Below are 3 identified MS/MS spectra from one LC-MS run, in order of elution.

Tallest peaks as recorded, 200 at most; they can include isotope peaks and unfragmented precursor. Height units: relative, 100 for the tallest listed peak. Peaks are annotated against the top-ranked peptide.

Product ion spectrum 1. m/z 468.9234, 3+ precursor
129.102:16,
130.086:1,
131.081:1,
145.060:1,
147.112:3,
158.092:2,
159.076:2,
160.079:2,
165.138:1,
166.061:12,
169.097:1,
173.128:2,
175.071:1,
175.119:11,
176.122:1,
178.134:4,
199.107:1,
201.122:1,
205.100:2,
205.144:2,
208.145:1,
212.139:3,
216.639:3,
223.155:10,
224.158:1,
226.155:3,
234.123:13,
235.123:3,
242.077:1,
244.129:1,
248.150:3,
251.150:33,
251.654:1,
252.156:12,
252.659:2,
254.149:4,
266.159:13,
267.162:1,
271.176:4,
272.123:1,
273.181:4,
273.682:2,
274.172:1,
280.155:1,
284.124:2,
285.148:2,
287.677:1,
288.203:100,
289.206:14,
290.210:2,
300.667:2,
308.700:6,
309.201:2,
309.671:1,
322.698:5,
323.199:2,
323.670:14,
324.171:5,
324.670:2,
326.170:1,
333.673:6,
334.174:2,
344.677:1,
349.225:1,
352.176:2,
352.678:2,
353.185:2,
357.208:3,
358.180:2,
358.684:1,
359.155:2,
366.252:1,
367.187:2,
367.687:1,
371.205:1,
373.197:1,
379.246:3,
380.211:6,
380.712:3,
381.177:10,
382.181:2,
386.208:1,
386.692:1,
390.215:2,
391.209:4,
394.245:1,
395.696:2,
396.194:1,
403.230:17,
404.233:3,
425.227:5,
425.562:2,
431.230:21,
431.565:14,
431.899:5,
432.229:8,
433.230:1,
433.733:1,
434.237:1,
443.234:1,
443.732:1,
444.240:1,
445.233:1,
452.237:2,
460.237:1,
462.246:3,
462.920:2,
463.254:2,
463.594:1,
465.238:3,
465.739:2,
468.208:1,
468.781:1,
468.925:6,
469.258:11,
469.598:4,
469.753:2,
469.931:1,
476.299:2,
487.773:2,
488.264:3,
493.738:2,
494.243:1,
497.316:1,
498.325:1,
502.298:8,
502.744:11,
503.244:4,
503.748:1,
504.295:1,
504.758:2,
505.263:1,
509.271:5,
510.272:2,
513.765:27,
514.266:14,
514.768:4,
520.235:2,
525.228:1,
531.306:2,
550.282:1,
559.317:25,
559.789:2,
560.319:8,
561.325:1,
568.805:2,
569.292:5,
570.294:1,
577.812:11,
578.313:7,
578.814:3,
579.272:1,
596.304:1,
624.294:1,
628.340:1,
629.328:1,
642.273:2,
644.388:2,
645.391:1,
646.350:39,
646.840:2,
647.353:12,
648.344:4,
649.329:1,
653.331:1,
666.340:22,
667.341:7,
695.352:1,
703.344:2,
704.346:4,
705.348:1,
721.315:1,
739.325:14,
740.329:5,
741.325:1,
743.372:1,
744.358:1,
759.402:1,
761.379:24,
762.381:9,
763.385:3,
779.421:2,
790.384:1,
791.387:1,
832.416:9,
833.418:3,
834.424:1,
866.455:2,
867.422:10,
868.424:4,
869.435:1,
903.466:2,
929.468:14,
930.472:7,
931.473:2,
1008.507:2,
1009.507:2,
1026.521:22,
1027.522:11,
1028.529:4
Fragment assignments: [(175.12, "y1"), (288.20, "y2"), (403.23, "y3"), (502.30, "y4"), (559.32, "y5"), (646.35, "y6"), (761.38, "y7"), (832.42, "y8"), (929.47, "y9"), (465.24, "y9(2+)"), (1026.52, "y10"), (513.77, "y10(2+)"), (577.81, "y11(2+)"), (431.23, "y12(3+)"), (251.15, "b2"), (379.25, "b3"), (476.30, "b4"), (644.39, "b6"), (322.70, "b6(2+)"), (380.21, "b7(2+)"), (903.47, "b9"), (452.24, "b9(2+)"), (158.09, "y1-NH3"), (271.18, "y2-NH3"), (386.21, "y3-NH3"), (628.34, "y6-H2O"), (629.33, "y6-NH3"), (743.37, "y7-H2O"), (744.36, "y7-NH3"), (1008.51, "y10-H2O"), (504.76, "y10-H2O(2+)"), (568.81, "y11-H2O(2+)"), (371.21, "b7-H2O(2+)"), (443.23, "b9-H2O(2+)"), (550.28, "b11-H2O(2+)"), (223.16, "a2"), (462.92, "precursor-H2O(3+)"), (468.93, "precursor(3+)"), (145.06, "internal SG"), (169.10, "internal PA"), (226.16, "internal KP"), (244.13, "internal SGV"), (266.16, "internal HK"), (272.12, "internal GVD"), (284.12, "internal PAD"), (359.16, "internal DSGV"), (381.18, "internal PPAD"), (394.25, "internal KPPA"), (468.21, "internal PPADS"), (525.23, "internal PPADSG"), (176.12, "y1 M+1"), (224.16, "a2 M+1"), (252.16, "b2 M+1"), (267.16, "internal HK M+1"), (289.21, "y2 M+1"), (290.21, "y2 M+2"), (323.20, "b6(2+) M+1"), (380.71, "b7(2+) M+1"), (382.18, "internal PPAD M+1"), (404.23, "y3 M+1"), (431.57, "y12(3+) M+1"), (431.90, "y12(3+) M+2"), (432.23, "y12(3+) M+3"), (443.73, "b9-H2O(2+) M+1"), (463.25, "precursor-H2O(3+) M+1"), (465.74, "y9(2+) M+1"), (505.26, "y10-H2O(2+) M+1"), (514.27, "y10(2+) M+1"), (514.77, "y10(2+) M+2"), (560.32, "y5 M+1"), (561.33, "y5 M+2"), (578.31, "y11(2+) M+1"), (578.81, "y11(2+) M+2"), (645.39, "b6 M+1"), (647.35, "y6 M+1"), (762.38, "y7 M+1"), (763.39, "y7 M+2"), (833.42, "y8 M+1"), (834.42, "y8 M+2"), (930.47, "y9 M+1"), (931.47, "y9 M+2"), (1009.51, "y10-H2O M+1"), (1027.52, "y10 M+1"), (1028.53, "y10 M+2")]
Suggested sequence: LHKPPADSGVDLR
Confidence: very strong, 99%
Calculated mass: 1403.7521 Da; Explained intensity: 64%; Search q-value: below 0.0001; From protein: Monocarboxylate transporter 4 (SLC16A3, O15427); Residues: 429-441; Neutral mass: 1403.748 Da

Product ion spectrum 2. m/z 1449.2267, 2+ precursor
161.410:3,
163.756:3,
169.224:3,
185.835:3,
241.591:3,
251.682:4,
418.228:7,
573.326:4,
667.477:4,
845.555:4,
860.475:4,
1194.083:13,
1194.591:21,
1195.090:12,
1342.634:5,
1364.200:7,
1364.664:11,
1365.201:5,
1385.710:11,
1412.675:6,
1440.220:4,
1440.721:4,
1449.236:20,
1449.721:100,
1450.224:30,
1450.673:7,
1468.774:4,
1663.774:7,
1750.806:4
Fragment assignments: [(418.23, "y4"), (860.48, "y8"), (1663.77, "y15"), (1750.81, "y16"), (1194.08, "y22(2+)"), (1364.20, "y26(2+)"), (1468.77, "b15"), (1412.68, "y13-NH3"), (1440.22, "precursor-H2O(2+)"), (1194.59, "y22(2+) M+1"), (1195.09, "y22(2+) M+2"), (1440.72, "precursor-H2O(2+) M+1")]
Suggested sequence: GLPVGSPPESIISPHHTSEDSELIAEAK
Confidence: strong, 90%
Calculated mass: 2896.4454 Da; Explained intensity: 30%; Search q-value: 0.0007; From protein: Utrophin (UTRN, P46939); Residues: 3292-3319; Neutral mass: 2896.439 Da

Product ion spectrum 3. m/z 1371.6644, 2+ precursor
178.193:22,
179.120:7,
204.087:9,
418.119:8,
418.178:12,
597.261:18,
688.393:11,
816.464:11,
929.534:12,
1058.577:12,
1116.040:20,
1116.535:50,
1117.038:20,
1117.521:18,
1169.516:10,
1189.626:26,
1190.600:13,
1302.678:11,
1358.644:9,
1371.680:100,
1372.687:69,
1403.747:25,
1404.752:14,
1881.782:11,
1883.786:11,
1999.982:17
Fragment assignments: [(688.39, "y6"), (929.53, "y8"), (1058.58, "y9"), (1189.63, "y10"), (1403.75, "y12"), (1999.98, "y18"), (597.26, "internal PGNDNV"), (1404.75, "y12 M+1")]
Suggested sequence: LEQEENPGNDNVTIMELQTQLAQK
Confidence: strong, 90%
Calculated mass: 2741.3178 Da; Explained intensity: 25%; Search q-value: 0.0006; From protein: Golgin subfamily A member 4 (GOLGA4, Q13439); Residues: 2092-2115; Neutral mass: 2741.314 Da

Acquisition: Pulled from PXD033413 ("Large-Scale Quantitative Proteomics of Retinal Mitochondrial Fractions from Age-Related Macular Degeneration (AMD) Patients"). This one is from Homo sapiens. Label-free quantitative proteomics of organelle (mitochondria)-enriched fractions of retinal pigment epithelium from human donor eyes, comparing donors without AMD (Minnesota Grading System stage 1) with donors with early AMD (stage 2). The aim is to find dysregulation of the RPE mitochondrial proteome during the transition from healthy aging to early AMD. RPE pellets freeze/thawed, differential centrifugation to organelle-enriched fraction; surfactant cocktail extraction, precipitation, on-pellet tryptic digestion; nano-LC (65 cm C18, 180 min) Orbitrap Fusion Lumos DDA, HCD, 240k MS1 (IonStar label-free). Experimental condition: material: retinal pigment epithelium, organelle-enriched fraction; clinical group: no AMD (Minnesota Grading System stage 1). Proteins were proteolysed with trypsin. The data come from Orbitrap Fusion Lumos.